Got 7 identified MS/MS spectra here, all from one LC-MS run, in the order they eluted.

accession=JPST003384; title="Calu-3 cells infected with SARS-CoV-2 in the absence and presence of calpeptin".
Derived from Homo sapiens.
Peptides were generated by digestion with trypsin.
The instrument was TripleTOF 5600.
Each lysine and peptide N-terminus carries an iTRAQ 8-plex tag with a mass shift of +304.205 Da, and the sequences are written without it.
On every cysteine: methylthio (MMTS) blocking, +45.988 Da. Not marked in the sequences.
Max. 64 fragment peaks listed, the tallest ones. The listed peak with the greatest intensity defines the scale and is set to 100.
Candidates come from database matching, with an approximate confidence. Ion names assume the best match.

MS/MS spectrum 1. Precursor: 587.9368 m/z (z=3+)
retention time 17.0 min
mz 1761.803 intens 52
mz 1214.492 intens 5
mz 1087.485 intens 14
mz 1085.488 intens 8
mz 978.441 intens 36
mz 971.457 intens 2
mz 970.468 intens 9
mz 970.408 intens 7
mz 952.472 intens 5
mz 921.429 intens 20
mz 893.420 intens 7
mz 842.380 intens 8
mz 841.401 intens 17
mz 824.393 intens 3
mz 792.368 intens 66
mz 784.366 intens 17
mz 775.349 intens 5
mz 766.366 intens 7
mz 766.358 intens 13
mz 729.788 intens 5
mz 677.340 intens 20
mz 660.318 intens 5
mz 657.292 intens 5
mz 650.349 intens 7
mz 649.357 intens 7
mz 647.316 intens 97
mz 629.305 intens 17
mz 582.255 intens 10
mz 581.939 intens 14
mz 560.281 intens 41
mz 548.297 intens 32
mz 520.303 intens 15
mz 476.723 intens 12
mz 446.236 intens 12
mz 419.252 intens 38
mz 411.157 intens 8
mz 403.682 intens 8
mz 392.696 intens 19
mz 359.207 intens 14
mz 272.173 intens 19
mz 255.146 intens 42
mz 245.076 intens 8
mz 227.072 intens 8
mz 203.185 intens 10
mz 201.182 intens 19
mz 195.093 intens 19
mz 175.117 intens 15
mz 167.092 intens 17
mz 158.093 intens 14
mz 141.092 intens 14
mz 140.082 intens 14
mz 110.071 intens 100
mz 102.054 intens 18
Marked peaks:
y1: 175.117
y2: 272.173
y3: 359.207
y4: 446.236
y5: 560.281
y6: 647.316
y7: 784.366
y7++: 392.696
y8: 841.401
y11: 1214.492
b1: 419.252
b2: 548.297
b3: 677.340
b4: 792.368
b5: 921.429
b6: 978.441
y1-NH3: 158.093
y2-NH3: 255.146
y6-H2O: 629.305
y7-H2O: 766.358
y9-H2O++: 476.723
b3-NH3: 660.318
b4-NH3: 775.349
a2: 520.303
a3: 649.357
a5: 893.420
precursor-H2O+++: 581.939
precursor-NH3+++: 582.255
precursor: 1761.803
internal ED: 245.076
E immonium: 102.054
H immonium: 110.071
Sequence: NEEDEGHSNSSPR, 99%
Precursor error: +1.0 ppm
Intensity explained: 80%
Protein: Heterogeneous nuclear ribonucleoprotein D0 (HNRNPD, Q14103)
Taxon: Homo sapiens
Residues the ladder does not order: none

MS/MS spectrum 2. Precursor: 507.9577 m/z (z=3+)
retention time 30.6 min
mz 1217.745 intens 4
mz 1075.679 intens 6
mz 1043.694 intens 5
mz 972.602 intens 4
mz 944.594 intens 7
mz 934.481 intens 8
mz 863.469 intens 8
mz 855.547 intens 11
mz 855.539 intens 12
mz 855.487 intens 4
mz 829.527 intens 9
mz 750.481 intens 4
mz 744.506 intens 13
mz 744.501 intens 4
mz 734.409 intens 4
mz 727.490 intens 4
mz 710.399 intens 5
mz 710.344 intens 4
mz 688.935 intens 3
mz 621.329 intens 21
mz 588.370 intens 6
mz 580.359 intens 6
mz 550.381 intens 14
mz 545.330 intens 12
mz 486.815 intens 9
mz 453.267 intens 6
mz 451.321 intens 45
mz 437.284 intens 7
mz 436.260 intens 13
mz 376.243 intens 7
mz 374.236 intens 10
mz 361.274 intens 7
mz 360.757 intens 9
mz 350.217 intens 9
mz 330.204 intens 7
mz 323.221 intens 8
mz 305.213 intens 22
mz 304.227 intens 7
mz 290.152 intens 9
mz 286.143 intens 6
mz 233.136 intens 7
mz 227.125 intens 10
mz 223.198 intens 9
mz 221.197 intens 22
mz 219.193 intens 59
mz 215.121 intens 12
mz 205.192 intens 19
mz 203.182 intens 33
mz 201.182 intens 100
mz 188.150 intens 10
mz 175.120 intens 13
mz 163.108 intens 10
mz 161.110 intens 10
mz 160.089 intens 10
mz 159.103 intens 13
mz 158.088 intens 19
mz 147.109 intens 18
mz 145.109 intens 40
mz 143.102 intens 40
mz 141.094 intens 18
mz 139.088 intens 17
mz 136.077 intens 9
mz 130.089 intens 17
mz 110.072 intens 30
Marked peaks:
y1: 451.321
y2: 588.370
y3++: 330.204
b1: 436.260
b3: 621.329
b4: 734.409
b5: 863.469
b6: 934.481
H immonium: 110.072
Sequence: MQGLEAHK, 90%
Precursor error: -5.4 ppm
Intensity explained: 16%
Protein: Tricarboxylate transport protein, mitochondrial (SLC25A1, P53007)
Taxon: Homo sapiens
Residues the ladder does not order: Q2-G3

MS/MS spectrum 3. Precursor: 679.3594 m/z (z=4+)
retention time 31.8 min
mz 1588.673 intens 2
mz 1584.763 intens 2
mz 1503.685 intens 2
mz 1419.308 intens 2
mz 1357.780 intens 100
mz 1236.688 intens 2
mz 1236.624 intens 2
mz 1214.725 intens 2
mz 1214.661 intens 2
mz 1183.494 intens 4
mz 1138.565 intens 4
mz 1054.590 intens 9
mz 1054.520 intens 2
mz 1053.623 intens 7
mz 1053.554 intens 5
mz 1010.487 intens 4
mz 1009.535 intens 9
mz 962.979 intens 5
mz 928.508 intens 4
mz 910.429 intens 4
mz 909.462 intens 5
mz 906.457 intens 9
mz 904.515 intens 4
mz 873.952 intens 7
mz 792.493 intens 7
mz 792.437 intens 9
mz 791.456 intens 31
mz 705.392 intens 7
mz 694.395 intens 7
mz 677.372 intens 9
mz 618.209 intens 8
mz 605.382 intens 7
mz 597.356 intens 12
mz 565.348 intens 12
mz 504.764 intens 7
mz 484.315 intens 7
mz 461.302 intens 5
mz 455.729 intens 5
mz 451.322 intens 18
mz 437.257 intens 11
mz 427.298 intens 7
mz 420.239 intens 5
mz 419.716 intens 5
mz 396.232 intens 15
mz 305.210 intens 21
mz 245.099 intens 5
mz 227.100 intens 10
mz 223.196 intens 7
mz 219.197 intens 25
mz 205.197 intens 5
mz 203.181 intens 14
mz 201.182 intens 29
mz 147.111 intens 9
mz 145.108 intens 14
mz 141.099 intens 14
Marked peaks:
y1: 451.322
y3: 694.395
y4: 791.456
y4++: 396.232
b3++: 484.315
b5++: 597.356
y3-NH3: 677.372
Sequence: ETKPEPM[+15.9949]EEDLPENK, 90%
Precursor error: -6.0 ppm
Intensity explained: 18%
Protein: Stress-induced-phosphoprotein 1 (STIP1, P31948)
Taxon: Homo sapiens
Residues the ladder does not order: E1-K3, P4-E5, P6-L11, E13-N14

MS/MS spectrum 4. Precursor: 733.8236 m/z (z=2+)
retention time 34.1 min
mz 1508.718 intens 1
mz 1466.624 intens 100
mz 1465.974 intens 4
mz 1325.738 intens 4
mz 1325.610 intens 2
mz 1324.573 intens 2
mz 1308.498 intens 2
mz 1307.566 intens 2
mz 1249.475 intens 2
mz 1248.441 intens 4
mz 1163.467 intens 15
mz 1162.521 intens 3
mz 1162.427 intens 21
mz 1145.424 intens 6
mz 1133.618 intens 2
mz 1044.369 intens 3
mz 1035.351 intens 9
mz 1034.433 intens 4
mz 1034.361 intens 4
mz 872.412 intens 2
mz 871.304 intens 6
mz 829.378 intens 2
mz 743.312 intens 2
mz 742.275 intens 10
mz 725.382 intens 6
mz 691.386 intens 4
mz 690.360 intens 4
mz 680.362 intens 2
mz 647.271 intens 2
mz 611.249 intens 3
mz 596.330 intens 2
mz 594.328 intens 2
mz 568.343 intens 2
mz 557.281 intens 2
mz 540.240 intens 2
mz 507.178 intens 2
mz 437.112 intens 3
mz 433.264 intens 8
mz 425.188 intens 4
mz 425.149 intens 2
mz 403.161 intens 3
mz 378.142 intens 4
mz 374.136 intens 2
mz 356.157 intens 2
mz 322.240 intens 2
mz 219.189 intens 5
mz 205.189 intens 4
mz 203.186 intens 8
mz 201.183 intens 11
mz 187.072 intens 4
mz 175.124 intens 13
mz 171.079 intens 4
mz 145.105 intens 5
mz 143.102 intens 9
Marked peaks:
y6: 742.275
y7: 871.304
y8: 1034.361
b1: 433.264
b2: 596.330
b3: 725.382
a2: 568.343
precursor: 1466.624
Sequence: QYEMGECTR, 90%
Precursor error: +1.4 ppm
Intensity explained: 40%
Residues the ladder does not order: M4-R9

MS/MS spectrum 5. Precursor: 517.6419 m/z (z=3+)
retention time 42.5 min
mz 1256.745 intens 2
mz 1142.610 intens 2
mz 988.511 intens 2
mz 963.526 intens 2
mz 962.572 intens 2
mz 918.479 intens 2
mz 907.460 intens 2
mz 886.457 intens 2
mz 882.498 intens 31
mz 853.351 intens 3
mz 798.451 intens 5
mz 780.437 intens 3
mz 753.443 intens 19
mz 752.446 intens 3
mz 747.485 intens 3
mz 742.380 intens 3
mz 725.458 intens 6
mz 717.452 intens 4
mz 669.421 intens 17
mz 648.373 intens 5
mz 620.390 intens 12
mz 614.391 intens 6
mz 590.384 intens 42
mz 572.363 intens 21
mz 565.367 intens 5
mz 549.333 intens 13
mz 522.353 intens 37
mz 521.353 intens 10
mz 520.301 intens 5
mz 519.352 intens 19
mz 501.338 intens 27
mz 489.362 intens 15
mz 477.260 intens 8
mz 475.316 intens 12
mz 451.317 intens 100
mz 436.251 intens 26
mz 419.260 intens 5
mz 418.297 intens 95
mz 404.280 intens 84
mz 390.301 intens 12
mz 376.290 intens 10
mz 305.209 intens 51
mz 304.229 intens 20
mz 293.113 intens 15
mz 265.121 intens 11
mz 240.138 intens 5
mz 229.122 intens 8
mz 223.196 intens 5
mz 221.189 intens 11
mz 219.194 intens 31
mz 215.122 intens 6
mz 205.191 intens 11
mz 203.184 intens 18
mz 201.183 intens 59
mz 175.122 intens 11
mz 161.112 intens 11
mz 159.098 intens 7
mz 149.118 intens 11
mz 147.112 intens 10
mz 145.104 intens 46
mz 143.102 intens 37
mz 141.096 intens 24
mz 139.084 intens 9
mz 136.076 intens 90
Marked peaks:
y1: 451.317
y2: 522.353
y3: 669.421
y4: 798.451
b1: 418.297
b2: 519.352
b3: 590.384
b4: 753.443
b5: 882.498
b2-H2O: 501.338
b3-H2O: 572.363
a1: 390.301
internal YE: 293.113
Y immonium: 136.076
Sequence: LTAYEFAK, 99%
Precursor error: +4.7 ppm
Intensity explained: 45%
Protein: Estradiol 17-beta-dehydrogenase 11 (HSD17B11, Q8NBQ5)
Taxon: Homo sapiens
Residues the ladder does not order: none

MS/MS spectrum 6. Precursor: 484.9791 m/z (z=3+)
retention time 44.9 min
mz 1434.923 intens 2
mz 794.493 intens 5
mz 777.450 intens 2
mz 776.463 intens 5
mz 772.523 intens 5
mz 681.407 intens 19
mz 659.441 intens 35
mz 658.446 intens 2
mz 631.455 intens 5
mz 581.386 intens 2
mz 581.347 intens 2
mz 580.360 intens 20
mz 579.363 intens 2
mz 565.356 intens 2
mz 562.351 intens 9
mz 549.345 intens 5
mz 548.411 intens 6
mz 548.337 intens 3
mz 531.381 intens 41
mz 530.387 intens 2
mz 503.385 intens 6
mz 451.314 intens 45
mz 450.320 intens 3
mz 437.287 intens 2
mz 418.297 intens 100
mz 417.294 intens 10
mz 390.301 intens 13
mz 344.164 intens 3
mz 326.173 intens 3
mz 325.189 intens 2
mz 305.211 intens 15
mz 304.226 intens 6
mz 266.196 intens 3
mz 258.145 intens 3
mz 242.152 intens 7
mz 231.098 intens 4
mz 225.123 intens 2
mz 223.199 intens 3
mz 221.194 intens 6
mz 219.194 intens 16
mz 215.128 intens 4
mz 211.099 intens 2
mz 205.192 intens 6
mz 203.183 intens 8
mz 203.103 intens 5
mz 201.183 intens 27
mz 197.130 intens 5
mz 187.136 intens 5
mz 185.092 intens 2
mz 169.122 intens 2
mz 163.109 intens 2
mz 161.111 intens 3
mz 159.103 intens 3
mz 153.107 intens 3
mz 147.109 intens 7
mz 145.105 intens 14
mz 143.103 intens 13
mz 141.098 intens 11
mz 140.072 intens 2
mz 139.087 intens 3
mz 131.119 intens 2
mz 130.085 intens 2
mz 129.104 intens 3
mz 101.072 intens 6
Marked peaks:
y1: 451.314
y2: 580.360
y3: 681.407
y4: 794.493
b1: 418.297
b2: 531.381
b3: 659.441
b4: 772.523
y2-H2O: 562.351
a1: 390.301
a2: 503.385
internal TE-CO: 203.103
internal TE: 231.098
internal LQ: 242.152
Q immonium: 101.072
cleaved tag: 305.211
Sequence: LLQLTEK, 98%
Precursor error: -1.2 ppm
Intensity explained: 59%
Residues the ladder does not order: none

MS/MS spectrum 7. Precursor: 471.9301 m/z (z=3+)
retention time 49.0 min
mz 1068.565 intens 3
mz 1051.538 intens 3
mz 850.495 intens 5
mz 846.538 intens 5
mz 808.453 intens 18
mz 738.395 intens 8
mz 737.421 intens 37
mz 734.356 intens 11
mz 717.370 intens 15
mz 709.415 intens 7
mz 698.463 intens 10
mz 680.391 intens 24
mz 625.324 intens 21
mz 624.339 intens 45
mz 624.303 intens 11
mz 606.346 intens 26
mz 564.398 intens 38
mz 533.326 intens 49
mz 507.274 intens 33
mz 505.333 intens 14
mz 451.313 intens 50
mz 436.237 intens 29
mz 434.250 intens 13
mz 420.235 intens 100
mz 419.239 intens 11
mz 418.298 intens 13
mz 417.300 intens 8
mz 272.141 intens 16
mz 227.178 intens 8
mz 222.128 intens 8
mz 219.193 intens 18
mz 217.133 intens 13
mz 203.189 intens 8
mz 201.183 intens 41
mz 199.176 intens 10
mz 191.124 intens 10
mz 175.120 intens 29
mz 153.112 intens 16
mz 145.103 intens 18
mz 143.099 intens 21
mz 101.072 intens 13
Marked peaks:
y1: 175.120
y3: 436.237
y4: 507.274
y5: 606.346
b1: 420.235
b2: 533.326
b3: 680.391
b4: 808.453
y2-NH3: 272.141
y6-NH3: 717.370
a2: 505.333
Q immonium: 101.072
Sequence: DLFQVAFNR, 99%
Precursor error: -2.4 ppm
Intensity explained: 44%
Protein: Cytoplasmic dynein 1 heavy chain 1 (DYNC1H1, Q14204)
Taxon: Homo sapiens
Residues the ladder does not order: F7-N8